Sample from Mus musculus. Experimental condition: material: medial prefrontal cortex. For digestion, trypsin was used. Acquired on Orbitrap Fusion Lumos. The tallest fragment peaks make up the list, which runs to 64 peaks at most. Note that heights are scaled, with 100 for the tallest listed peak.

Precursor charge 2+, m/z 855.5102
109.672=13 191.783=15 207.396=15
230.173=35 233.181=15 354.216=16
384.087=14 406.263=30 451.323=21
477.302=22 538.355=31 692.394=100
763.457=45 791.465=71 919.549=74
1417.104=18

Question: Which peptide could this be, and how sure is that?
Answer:
1. (+304.21)-TATNVPANVSK(+304.21), 99%

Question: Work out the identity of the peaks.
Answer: 406.263 b(1) | 451.323 y(1) | 477.302 b(2) | 538.355 y(2) | 692.394 b(4) | 791.465 b(5)

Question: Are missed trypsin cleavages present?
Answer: No missed sites.

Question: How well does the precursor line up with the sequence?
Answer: Calc. m/z 855.5057, error +5.2 ppm.